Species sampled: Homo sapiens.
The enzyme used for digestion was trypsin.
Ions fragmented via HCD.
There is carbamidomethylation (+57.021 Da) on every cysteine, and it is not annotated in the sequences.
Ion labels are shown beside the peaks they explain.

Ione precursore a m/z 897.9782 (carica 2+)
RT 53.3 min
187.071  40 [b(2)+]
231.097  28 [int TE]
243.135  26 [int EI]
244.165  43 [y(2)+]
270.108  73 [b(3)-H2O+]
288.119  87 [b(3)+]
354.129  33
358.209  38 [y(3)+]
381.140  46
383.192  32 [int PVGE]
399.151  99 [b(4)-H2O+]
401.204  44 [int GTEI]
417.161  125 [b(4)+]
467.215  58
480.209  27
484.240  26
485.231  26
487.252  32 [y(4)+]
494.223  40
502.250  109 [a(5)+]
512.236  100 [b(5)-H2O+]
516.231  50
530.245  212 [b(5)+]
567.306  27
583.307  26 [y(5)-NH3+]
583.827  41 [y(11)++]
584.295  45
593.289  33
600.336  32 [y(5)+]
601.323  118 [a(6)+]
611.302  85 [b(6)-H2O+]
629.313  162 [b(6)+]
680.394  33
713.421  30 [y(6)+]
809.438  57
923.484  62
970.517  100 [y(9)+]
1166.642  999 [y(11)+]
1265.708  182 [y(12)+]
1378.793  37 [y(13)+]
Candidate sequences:
* Q(deam)GTEIVPVGEALLENPK: firm
Elemental formula: C79H131N19O28
Precursor error: +0.4 ppm
Neutral mass: 1793.942 Da
Order not fixed by the main ion series: Q1-G2, P7-V8, G9-A11, P16-K17